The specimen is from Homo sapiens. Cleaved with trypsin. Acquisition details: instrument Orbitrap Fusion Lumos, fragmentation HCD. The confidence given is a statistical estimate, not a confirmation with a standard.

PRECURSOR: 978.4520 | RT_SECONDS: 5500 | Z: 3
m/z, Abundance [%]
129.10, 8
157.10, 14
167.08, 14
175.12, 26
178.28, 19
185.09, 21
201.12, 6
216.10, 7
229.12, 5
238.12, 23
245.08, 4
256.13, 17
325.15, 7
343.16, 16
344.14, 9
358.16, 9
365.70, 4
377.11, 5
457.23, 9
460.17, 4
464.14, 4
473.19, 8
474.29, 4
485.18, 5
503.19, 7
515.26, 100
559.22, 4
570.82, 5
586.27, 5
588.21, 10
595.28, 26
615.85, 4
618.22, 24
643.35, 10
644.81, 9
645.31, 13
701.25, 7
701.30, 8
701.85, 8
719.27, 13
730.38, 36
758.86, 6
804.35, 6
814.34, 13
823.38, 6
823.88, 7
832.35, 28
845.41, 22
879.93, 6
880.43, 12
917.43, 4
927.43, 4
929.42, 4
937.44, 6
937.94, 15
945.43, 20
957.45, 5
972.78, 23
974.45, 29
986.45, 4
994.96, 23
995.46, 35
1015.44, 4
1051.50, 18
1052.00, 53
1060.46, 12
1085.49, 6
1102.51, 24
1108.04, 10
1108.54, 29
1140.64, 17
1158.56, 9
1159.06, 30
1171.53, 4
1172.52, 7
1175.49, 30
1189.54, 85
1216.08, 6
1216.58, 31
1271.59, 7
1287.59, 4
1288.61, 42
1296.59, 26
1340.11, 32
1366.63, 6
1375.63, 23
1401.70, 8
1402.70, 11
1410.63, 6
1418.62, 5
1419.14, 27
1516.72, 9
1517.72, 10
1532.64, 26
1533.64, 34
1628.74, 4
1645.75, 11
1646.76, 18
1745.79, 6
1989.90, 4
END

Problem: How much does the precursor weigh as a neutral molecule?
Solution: It comes to 2932.334 Da, via (m/z − 1.00728) × 3.

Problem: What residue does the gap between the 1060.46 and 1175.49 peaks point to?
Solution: The difference is 115.03, which corresponds to aspartate (D), residue mass 115.03.

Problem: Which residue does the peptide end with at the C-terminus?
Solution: R, arginine.

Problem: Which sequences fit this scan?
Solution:
1) PSASC[Carbamidomethyl]DTLLDDIEDIVSQEDSKPQDR	firm, 99%

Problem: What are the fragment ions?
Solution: 157.10 -> a2; 167.08 -> b2-18; 175.12 -> y1; 185.09 -> b2; 201.12 -> internal LD-28; 216.10 -> internal SQ; 229.12 -> internal LD; 238.12 -> b3-18; 245.08 -> internal ED; 256.13 -> b3; 325.15 -> b4-18; 343.16 -> b4; 344.14 -> internal LDD; 358.16 -> internal DIE; 365.70 -> y6^2; 377.11 -> internal C[Carbamidomethyl]DT; 457.23 -> internal LLDD; 460.17 -> internal SQED; 464.14 -> internal SC[Carbamidomethyl]DT; 473.19 -> internal DDIE; 485.18 -> b5-18; 503.19 -> b5; 515.26 -> y4; 586.27 -> y10-18^2; 595.28 -> y10^2; 618.22 -> b6; 643.35 -> y5; 644.81 -> y11^2; 645.31 -> y11^2 iso1; 701.25 -> b7-18; 719.27 -> b7; 730.38 -> y6; 758.86 -> y13^2; 804.35 -> a8; 814.34 -> b8-18; 823.38 -> y14^2; 823.88 -> y14^2 iso1; 832.35 -> b8; 845.41 -> y7; 879.93 -> y15^2; 927.43 -> b9-18; 937.44 -> y16^2; 945.43 -> b9; 972.78 -> precursor-17^3; 974.45 -> y8; 986.45 -> y17-17^2; 994.96 -> y17^2; 995.46 -> y17^2 iso1; 1051.50 -> y18^2; 1060.46 -> b10; 1085.49 -> y9-17; 1102.51 -> y9; 1108.04 -> y19^2; 1158.56 -> y20^2; 1171.53 -> y10-18; 1172.52 -> y10-17; 1175.49 -> b11; 1189.54 -> y10; 1216.08 -> y21^2; 1271.59 -> y11-17; 1287.59 -> y22-17^2; 1288.61 -> y11; 1401.70 -> y12; 1402.70 -> y12 iso1; 1516.72 -> y13; 1517.72 -> y13 iso1; 1532.64 -> b14; 1533.64 -> b14 iso1; 1628.74 -> y14-17

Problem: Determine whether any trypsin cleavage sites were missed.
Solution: No site was missed.

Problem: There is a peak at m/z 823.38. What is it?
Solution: The annotation at m/z 823.38 is y14^2, which stands for the last 14 residues (EDIVSQEDSKPQDR), charge 2+.

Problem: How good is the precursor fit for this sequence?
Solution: m/z calculated: 978.4487. Resulting error: +3.3 ppm.

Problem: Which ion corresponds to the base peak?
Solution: Peak at m/z 515.26, assigned y4: the last 4 residues (PQDR), charge 1+.